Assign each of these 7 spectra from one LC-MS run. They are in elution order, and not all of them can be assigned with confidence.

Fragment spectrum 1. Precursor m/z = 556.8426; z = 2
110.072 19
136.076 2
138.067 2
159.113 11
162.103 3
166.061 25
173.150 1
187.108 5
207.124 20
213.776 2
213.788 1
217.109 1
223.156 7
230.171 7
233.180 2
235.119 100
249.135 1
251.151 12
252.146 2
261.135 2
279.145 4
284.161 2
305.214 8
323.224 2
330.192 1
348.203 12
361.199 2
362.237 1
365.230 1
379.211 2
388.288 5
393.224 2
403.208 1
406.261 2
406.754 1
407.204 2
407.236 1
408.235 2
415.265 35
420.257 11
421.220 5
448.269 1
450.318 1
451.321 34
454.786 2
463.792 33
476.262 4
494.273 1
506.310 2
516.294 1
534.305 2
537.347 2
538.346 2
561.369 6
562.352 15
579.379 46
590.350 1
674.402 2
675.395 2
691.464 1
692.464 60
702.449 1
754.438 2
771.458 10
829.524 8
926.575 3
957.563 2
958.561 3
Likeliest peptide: SVPHLQK(tmtpro)
Match confidence: 95%
Mods: a TMTpro tag on K7; Intensity explained: 79%; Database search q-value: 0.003
Ion assignments:
* 235.119 = internal PH
* 692.464 = y3
* 579.379 = y2
* 415.265 = y4^2+
* 451.321 = y1
* 463.792 = y5^2+
* 207.124 = internal PH-28
* 110.072 = immonium H
* 562.352 = y2-17
* 348.203 = internal PHL
* 251.151 = internal HL
* 159.113 = a2
* 829.524 = y4
* 305.214 = intact tag
* 223.156 = internal HL-28
* 561.369 = y2-18
* 421.220 = b4
* 187.108 = b2
* 476.262 = internal PHLQ
* 926.575 = y5
* 506.310 = a5
* 284.161 = b3
* 393.224 = a4
* 379.211 = internal HLQ
* 534.305 = b5
* 406.754 = y4-17^2+
* 403.208 = b4-18
* 516.294 = b5-18

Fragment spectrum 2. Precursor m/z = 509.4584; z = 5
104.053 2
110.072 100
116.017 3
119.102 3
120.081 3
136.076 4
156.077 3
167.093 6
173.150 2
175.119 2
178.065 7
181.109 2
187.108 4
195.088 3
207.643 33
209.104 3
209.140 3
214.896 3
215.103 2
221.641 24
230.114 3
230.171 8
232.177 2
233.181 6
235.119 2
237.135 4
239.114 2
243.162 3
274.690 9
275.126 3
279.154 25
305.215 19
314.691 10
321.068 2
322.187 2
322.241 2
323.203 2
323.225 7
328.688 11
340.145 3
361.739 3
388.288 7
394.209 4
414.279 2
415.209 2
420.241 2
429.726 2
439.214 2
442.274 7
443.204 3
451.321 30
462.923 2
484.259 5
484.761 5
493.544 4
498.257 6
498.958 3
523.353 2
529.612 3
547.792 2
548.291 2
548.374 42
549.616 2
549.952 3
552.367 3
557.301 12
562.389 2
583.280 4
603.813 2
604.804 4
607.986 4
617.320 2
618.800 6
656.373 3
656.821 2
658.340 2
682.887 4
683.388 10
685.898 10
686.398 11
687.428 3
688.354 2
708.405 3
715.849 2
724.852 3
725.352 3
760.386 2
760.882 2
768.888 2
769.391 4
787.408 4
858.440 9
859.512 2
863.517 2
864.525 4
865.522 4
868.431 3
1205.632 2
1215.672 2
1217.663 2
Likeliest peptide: (tmtpro)-HDVMAHVHTFGHC(cam)C(cam)PK(tmtpro) isolated at M+2
Match confidence: 99%
Mods: a TMTpro tag on the N-terminus, carbamidomethylation on C13, carbamidomethylation on C14 and a TMTpro tag on K16; Intensity explained: 60%; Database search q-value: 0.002; Source protein: Adenylosuccinate lyase (ADSL, P30566); Taxon: Homo sapiens
Ion assignments:
* 110.072 = immonium H
* 548.374 = y2
* 451.321 = y1
* 279.154 = b2^2+
* 221.641 = b1^2+
* 305.215 = intact tag
* 557.301 = b2
* 328.688 = b3^2+
* 858.440 = b5
* 274.690 = y2^2+
* 442.274 = b1
* 167.093 = internal GH-28
* 498.257 = b6^2+
* 787.408 = b4
* 769.391 = b11^2+ isotope
* 394.209 = b4^2+
* 187.108 = internal DV-28
* 237.135 = internal HV
* 708.405 = y3
* 340.145 = internal MAH
* 120.081 = immonium F
* 195.088 = internal GH
* 656.373 = b3
* 209.140 = internal HV-28
* 209.104 = internal AH
* 443.204 = internal HTFG
* 868.431 = y4
* 548.291 = b7^2+ isotope
* 414.279 = a1
* 104.053 = immonium M
* 181.109 = internal AH-28
* 429.726 = b5^2+
* 239.114 = internal HT
* 321.068 = internal C(cam)C(cam)
* 768.888 = b11^2+
* 547.792 = b7^2+
* 215.103 = internal DV
* 439.214 = internal VMAH

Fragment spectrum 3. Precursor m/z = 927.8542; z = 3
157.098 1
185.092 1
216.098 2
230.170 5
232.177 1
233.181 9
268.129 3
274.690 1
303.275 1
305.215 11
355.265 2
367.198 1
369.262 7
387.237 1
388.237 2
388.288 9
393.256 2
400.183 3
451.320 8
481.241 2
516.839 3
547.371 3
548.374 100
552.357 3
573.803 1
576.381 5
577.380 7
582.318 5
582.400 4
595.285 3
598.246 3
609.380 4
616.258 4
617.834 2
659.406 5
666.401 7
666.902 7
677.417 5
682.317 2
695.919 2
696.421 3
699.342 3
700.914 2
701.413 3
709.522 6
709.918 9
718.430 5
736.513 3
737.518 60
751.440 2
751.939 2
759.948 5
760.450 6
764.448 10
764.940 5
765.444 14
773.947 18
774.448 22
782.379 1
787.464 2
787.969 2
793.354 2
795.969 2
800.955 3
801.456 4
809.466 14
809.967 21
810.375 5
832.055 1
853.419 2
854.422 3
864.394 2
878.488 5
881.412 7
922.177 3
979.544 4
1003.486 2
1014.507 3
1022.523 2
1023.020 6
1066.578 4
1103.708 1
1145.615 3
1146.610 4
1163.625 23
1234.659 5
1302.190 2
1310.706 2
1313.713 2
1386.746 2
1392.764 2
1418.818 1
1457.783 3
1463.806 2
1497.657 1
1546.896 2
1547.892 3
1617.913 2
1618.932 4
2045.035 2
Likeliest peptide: (tmtpro)-K(tmtpro)PPTANNSQAPSTNSEPK(tmtpro) isolated at M+1
Match confidence: 99%
Mods: a TMTpro tag on the N-terminus, a TMTpro tag on K1 and a TMTpro tag on K18; Intensity explained: 75%; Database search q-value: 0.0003; Source protein: Serine/threonine-protein kinase tousled-like 1 (TLK1, Q9UKI8); Taxon: Homo sapiens
Ion assignments:
* 548.374 = y2
* 737.518 = b1
* 1163.625 = y8
* 774.448 = b9^2+ isotope
* 809.967 = b10^2+ isotope
* 773.947 = b9^2+
* 809.466 = b10^2+
* 765.444 = b9-18^2+ isotope
* 305.215 = intact tag
* 764.448 = y4
* 709.918 = b8^2+
* 451.320 = y1
* 666.902 = b7^2+ isotope
* 369.262 = b1^2+
* 666.401 = b7^2+
* 709.522 = a1
* 1023.020 = y17^2+ isotope
* 878.488 = y5
* 677.417 = y3
* 659.406 = y3-18
* 582.318 = y8^2+
* 764.940 = b9-18^2+
* 1234.659 = y9
* 609.380 = b6^2+
* 979.544 = y6
* 1066.578 = y7
* 801.456 = b10-17^2+ isotope
* 1146.610 = y8-18 isotope
* 616.258 = internal PSTNSE
* 800.955 = b10-17^2+
* 701.413 = b8-18^2+ isotope
* 552.357 = b5^2+
* 595.285 = internal PPTANN
* 400.183 = internal PSTN
* 1145.615 = y8-18
* 516.839 = b4^2+
* 1547.892 = b9 isotope
* 1546.896 = b9
* 1617.913 = b10
* 216.098 = internal SQ
* 617.834 = y9^2+
* 1022.523 = y17^2+
* 700.914 = b8-18^2+
* 481.241 = internal PPTAN
* 185.092 = internal PS
* 1418.818 = b8
* 274.690 = y2^2+
* 573.803 = y8-17^2+
* 157.098 = internal PS-28
* 367.198 = internal PPTA
* 1103.708 = b5

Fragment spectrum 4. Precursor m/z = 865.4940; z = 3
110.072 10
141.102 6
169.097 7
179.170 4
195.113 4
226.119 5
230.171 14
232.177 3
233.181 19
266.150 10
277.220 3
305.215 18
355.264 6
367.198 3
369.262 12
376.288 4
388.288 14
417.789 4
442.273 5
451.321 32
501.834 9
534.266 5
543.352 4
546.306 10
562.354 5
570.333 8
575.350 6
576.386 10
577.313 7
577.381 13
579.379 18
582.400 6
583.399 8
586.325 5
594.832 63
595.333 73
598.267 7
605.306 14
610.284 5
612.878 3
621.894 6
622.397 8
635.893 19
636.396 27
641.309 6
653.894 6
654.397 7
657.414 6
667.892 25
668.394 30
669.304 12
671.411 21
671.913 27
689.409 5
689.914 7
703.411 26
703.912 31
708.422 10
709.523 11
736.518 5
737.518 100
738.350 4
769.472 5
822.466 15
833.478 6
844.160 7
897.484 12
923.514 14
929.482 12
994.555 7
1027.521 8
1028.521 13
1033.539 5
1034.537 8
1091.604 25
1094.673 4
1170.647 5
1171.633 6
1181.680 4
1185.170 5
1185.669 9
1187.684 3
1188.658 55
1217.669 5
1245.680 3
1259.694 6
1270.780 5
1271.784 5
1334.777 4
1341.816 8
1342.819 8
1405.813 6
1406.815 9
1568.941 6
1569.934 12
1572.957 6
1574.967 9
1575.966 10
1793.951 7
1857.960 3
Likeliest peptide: (tmtpro)-K(tmtpro)PPAM(ox)GQAPPATNEQK(tmtpro) isolated at M+1
Match confidence: 99%
Mods: a TMTpro tag on the N-terminus, a TMTpro tag on K1, oxidation on M5 and a TMTpro tag on K16; Intensity explained: 57%; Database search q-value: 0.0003; Source protein: Serine/threonine-protein kinase tousled-like 2 (TLK2, Q86UE8); Taxon: Homo sapiens
Ion assignments:
* 737.518 = b1
* 595.333 = y8^2+ isotope
* 594.832 = y8^2+
* 1188.658 = y8
* 451.321 = y1
* 703.912 = b8^2+ isotope
* 668.394 = b7^2+ isotope
* 703.411 = b8^2+
* 667.892 = b7^2+
* 1091.604 = y7
* 305.215 = intact tag
* 579.379 = y2
* 822.466 = y4
* 923.514 = y5
* 369.262 = b1^2+
* 709.523 = a1
* 708.422 = y3
* 266.150 = internal PPA
* 546.306 = y7^2+
* 1406.815 = b8 isotope
* 501.834 = b4^2+
* 1342.819 = b8-64 isotope
* 1341.816 = b8-64
* 598.267 = internal PPAM(ox)GQ
* 994.555 = y6
* 1405.813 = b8
* 1259.694 = y9
* 1171.633 = y8-17
* 575.350 = b5^2+
* 1271.784 = b7-64 isotope
* 562.354 = y2-17
* 610.284 = internal PPATNE
* 1170.647 = y8-18
* 1270.780 = b7-64
* 417.789 = b2^2+
* 1334.777 = b7
* 367.198 = internal PPAT

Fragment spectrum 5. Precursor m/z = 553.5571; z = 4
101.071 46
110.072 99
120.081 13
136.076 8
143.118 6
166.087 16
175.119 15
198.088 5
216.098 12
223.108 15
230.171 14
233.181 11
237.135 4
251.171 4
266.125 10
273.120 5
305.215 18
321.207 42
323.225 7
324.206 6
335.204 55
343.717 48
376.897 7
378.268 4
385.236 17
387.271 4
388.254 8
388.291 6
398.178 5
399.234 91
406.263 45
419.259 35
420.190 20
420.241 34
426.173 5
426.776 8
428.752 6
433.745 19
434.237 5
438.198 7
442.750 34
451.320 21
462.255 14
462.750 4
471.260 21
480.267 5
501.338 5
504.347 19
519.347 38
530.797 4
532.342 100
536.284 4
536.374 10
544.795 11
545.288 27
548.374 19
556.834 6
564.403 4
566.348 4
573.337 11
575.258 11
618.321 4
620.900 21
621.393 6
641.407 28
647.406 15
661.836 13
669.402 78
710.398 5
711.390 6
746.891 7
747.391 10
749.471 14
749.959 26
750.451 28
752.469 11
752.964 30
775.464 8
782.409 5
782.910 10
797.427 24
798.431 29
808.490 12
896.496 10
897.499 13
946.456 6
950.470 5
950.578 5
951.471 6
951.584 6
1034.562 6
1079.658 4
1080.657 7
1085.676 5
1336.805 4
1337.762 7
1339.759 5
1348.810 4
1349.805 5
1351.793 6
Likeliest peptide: (tmtpro)-TLQAGLSSN(deam)HVSHGEVLR isolated at M+1
Match confidence: 45%
Not ruled out: (tmtpro)-TLQAGLSSNHVSHGEVLR isolated at M+2, probability 45%
The 1 Da shift has two readings: isotope or deamidation.
Source protein: Elongator complex protein 1 (ELP1, O95163); Taxon: Homo sapiens
Ion assignments (top candidate):
* 110.072 = immonium H
* 101.071 = immonium Q
* 406.263 = b1
* 519.347 = b2
* 798.431 = y7 isotope
* 797.427 = y7
* 305.215 = intact tag
* 647.406 = b3
* 175.119 = y1
* 897.499 = y8 isotope
* 573.337 = y5
* 896.496 = y8
* 775.464 = b5
* 501.338 = b2-18
* 710.398 = y6
* 378.268 = a1
* 387.271 = y3

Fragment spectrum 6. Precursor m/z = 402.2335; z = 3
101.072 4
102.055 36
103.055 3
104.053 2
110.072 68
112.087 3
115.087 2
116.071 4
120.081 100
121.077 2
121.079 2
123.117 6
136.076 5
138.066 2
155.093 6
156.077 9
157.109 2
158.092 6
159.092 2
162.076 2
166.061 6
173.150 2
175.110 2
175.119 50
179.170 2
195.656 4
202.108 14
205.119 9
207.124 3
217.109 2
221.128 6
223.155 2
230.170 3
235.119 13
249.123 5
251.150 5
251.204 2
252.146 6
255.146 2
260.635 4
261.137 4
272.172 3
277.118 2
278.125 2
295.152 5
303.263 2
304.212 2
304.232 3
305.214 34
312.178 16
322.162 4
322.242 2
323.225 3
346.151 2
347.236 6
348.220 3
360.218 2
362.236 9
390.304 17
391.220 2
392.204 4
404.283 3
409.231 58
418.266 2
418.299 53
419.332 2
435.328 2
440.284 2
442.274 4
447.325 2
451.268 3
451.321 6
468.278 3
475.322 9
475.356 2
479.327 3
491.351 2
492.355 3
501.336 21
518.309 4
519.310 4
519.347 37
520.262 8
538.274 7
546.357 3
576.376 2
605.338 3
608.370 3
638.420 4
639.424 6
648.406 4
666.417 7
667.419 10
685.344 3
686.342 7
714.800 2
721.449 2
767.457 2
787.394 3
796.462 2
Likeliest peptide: (tmtpro)-LTFEPHR isolated at M+1
Match confidence: 99%
Mods: a TMTpro tag on the N-terminus; Intensity explained: 74%; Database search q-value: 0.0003; Source protein: Probable E3 ubiquitin-protein ligase HERC1 (HERC1, Q15751); Taxon: Homo sapiens
Ion assignments:
* 120.081 = immonium F
* 110.072 = immonium H
* 409.231 = y3
* 418.299 = b1
* 175.119 = y1
* 519.347 = b2
* 102.055 = immonium E
* 305.214 = intact tag
* 501.336 = b2-18
* 390.304 = a1
* 312.178 = y2
* 235.119 = internal PH
* 667.419 = b3 isotope
* 205.119 = y3^2+
* 520.262 = y4-18
* 666.417 = b3
* 538.274 = y4
* 686.342 = y5 isotope
* 221.128 = internal TF-28
* 639.424 = a3 isotope
* 158.092 = y1-17
* 295.152 = y2-17
* 249.123 = internal TF
* 638.420 = a3
* 261.137 = y4-18^2+ isotope
* 648.406 = b3-18
* 392.204 = y3-17
* 260.635 = y4-18^2+
* 112.087 = immonium R-17
* 685.344 = y5
* 207.124 = internal PH-28
* 491.351 = a2
* 277.118 = internal FE
* 157.109 = y1-18
* 391.220 = y3-18

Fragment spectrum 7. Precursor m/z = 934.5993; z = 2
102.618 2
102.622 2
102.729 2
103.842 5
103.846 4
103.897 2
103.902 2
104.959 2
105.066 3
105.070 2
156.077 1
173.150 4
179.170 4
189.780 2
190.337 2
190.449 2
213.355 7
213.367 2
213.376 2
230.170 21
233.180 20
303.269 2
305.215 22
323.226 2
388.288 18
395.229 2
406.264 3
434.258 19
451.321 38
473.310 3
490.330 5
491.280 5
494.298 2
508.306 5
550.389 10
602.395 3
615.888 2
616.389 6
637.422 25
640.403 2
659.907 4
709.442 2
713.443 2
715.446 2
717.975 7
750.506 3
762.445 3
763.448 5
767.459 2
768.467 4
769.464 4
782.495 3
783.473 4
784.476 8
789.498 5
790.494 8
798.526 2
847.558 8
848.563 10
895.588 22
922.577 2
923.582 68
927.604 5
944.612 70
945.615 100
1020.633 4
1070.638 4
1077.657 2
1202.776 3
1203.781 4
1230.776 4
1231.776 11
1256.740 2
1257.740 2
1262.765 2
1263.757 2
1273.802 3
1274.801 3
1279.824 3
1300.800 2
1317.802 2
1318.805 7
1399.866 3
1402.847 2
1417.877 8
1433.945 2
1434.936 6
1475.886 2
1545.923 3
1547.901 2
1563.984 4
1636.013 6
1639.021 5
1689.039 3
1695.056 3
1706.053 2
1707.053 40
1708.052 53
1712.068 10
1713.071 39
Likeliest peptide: (tmtpro)-EGK(tmtpro)PPISVK(tmtpro) isolated at M+1
Match confidence: 99%
Mods: a TMTpro tag on the N-terminus, a TMTpro tag on K3 and a TMTpro tag on K9; Intensity explained: 52%; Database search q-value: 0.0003; Source protein: AP-1 complex subunit mu-1 (AP1M1, Q9BXS5); Taxon: Homo sapiens
Ion assignments:
* 945.615 = y6 isotope
* 944.612 = y6
* 923.582 = b3
* 451.321 = y1
* 637.422 = y3
* 305.215 = intact tag
* 895.588 = a3
* 434.258 = b1
* 1231.776 = b6 isotope
* 848.563 = y5 isotope
* 550.389 = y2
* 847.558 = y5
* 1318.805 = b7 isotope
* 616.389 = b6^2+ isotope
* 491.280 = b2
* 1230.776 = b6
* 1203.781 = a6 isotope
* 1020.633 = b4
* 750.506 = y4
* 406.264 = a1
* 1202.776 = a6
* 494.298 = internal PPISV
* 1317.802 = b7
* 1433.945 = y8
* 395.229 = internal PPIS
* 615.888 = b6^2+

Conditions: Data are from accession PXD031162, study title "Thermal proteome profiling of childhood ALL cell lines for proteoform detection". The sample was prepared from Homo sapiens. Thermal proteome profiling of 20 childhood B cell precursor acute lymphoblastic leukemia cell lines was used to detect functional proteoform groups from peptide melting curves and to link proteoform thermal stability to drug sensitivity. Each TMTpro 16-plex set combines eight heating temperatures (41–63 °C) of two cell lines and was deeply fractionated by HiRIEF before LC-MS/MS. Sample conditions: material: cells; health: childhood B cell precursor acute lymphoblastic leukemia; extract: soluble protein after heat treatment; fraction: 55. Protease used: trypsin. The measurements used Q Exactive HF as the mass spectrometer and HCD for fragmentation.